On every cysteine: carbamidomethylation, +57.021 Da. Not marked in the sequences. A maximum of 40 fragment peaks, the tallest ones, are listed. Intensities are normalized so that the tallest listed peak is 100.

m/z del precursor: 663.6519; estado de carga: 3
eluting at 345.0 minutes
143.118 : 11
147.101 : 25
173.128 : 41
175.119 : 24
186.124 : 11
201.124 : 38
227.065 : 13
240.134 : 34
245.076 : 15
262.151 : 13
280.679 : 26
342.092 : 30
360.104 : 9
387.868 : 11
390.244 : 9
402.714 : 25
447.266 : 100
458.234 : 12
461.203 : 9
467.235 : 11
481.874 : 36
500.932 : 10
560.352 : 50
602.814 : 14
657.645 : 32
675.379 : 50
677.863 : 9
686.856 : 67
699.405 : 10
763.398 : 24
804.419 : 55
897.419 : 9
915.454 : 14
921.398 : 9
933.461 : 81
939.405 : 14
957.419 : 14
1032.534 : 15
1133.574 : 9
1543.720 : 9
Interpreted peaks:
173.128  int(TV-28)
175.119  y1
186.124  int(GK)
201.124  int(TV)
227.065  b2-18
240.134  int(PAA)
245.076  b2
262.151  y2
280.679  y5^2
342.092  b3-18
360.104  b3
390.244  y3
402.714  y7^2
447.266  y4
458.234  y8-18^2
467.235  y8^2
560.352  y5
602.814  y11^2
657.645  p-18^3
675.379  y6
686.856  y13^2
804.419  y7
915.454  y8-18
933.461  y8
939.405  b9-18
957.419  b9
1032.534  y9
1133.574  y10
Best candidate: EDDEKPAATVEEDIGKSR
Assignment confidence: very high, 99%
Alternative assignments: none
Formula: C81H133N23O35; Monoisotopic mass: 1987.9334 Da; Matched intensity: 83%; Cleavages seen: 14 of 17; From protein: Histidine kinase/HSP90-like ATPase domain-containing protein (TRIADDRAFT_64388, B3SC78); Measured neutral mass: 1987.934 Da; Peptide ends: one end was not made by the enzyme

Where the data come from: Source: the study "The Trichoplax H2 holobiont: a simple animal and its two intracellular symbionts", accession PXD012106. The sample material stems from Trichoplax sp. H2. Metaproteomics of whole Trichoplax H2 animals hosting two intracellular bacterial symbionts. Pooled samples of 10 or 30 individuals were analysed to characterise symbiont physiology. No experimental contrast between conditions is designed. Conditions of this sample: material: whole animals. Proteolysis: trypsin. Precursors were fragmented using HCD; instrument: Q Exactive.